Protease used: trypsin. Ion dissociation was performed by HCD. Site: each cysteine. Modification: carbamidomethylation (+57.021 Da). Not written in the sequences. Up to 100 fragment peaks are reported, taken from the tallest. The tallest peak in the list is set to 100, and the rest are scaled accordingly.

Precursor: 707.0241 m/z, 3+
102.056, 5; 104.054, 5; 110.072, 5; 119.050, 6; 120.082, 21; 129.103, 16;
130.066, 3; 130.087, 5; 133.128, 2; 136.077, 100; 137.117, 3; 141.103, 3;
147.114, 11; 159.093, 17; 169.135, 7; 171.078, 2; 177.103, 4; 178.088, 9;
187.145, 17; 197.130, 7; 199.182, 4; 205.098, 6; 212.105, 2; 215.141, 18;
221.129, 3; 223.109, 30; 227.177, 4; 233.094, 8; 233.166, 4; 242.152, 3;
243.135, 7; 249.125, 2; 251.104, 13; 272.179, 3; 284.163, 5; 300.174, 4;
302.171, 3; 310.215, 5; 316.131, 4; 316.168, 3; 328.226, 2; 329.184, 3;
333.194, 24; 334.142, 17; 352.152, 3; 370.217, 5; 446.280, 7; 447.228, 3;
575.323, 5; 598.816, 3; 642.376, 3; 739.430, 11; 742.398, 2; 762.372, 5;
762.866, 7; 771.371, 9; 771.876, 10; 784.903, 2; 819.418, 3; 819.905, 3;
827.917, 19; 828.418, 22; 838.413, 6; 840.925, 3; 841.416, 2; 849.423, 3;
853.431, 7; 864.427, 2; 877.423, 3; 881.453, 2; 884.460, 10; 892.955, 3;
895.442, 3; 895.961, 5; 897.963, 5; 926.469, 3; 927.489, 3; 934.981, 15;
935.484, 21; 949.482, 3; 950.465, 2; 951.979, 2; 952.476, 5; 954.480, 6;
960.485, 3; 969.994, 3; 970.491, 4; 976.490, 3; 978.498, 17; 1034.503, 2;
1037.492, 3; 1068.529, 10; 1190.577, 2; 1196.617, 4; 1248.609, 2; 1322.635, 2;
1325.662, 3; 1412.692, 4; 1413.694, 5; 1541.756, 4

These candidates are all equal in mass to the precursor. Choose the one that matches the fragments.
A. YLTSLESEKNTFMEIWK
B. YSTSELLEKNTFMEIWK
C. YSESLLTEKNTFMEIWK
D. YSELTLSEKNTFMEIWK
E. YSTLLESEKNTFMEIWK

(E)
Matches among the b and y ions: 16 for A, 17 for B, 14 for C, 15 for D and 20 for E.

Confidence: 0.99
Fragment ions: 102.056 imm(E), 104.054 imm(M), 120.082 imm(F), 129.103 y1-H2O+, 130.087 y1-NH3+, 136.077 imm(Y), 147.114 y1+, 159.093 imm(W), 187.145 int. TL-CO, 197.130 int. TL-H2O, 199.182 int. LL-CO, 215.141 int. TL, 221.129 int. TF-CO, 223.109 a2+, 227.177 int. LL, 233.094 b2-H2O+, 243.135 int. LE, 249.125 int. TF, 251.104 b2+, 272.179 int. IW-CO, 284.163 int. STL-H2O, 300.174 int. IW, 302.171 int. STL, 310.215 int. TLL-H2O, 316.168 y2-NH3+, 328.226 int. TLL, 333.194 y2+, 334.142 b3-H2O+, 352.152 b3+, 446.280 y3+, 447.228 b4-H2O+, 575.323 y4+, 598.816 y9++, 762.372 y12-H2O++, 762.866 y12-NH3++, 771.371 y12++, 771.876 y12++ 13C, 827.917 y13++, 828.418 y13++ 13C, 853.431 y6+, 884.460 y14++, 926.469 y15-NH3++, 934.981 y15++, 935.484 y15++ 13C, 954.480 y7+, 969.994 y16-NH3++, 970.491 y16-NH3++ 13C, 978.498 y16++, 1034.503 b9-NH3+, 1068.529 y8+, 1196.617 y9+, 1248.609 b11-H2O+, 1325.662 y10+, 1412.692 y11+, 1413.694 b12+, 1541.756 y12+